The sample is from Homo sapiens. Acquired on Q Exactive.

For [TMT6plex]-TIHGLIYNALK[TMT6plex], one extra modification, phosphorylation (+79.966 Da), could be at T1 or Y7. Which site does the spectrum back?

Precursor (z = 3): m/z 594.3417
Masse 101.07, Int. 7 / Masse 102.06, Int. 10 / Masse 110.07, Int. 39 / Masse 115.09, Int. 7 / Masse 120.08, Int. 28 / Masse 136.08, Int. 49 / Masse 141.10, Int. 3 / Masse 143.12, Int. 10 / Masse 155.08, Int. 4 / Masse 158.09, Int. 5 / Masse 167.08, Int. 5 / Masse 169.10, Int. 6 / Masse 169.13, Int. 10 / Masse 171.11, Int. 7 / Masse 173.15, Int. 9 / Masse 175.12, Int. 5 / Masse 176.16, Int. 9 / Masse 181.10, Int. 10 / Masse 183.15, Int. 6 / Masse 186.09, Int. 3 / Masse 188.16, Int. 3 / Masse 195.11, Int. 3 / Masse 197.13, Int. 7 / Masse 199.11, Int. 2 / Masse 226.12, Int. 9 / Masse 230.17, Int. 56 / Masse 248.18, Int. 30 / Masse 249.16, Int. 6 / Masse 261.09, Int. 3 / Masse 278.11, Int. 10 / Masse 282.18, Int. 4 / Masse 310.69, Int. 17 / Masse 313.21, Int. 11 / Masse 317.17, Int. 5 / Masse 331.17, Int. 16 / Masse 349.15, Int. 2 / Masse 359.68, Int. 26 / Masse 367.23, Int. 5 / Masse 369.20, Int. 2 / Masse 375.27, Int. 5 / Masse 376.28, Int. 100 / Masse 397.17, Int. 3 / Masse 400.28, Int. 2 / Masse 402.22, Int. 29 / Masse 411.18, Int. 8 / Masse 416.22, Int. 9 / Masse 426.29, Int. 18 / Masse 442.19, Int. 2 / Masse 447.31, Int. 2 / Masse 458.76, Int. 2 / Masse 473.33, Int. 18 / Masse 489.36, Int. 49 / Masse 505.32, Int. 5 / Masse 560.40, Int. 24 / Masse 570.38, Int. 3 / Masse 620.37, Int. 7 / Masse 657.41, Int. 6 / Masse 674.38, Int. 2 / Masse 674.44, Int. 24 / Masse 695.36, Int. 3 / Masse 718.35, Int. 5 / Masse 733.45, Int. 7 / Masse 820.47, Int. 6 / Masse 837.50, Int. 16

The modification is placed on T1, which gives [TMT6plex]-T[Phospho]IHGLIYNALK[TMT6plex]. Take b3 2+ at 331.17, b4 2+ at 359.68 and y5 at 837.50: this evidence fits T1 and not Y7.

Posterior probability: 99%
What each peak is:
ion	m/z
immonium H	110.07
immonium Y	136.08
int(GL-CO)	143.12
int(NA-CO)	158.09
int(GL)	171.11
int(NA)	186.09
cleaved tag	230.17
int(YN)	278.11
b3-H3PO4 2+	282.18
b4-H3PO4 2+	310.69
b3 2+	331.17
int(YNA)	349.15
b4 2+	359.68
b5-H3PO4 2+	367.23
y1	376.28
b1	411.18
b5 2+	416.22
b2-H3PO4	426.29
y2	489.36
y3	560.40
b4-H3PO4	620.37
y4-NH3	657.41
y4	674.44
b4	718.35
b5-H3PO4	733.45
y5-NH3	820.47
y5	837.50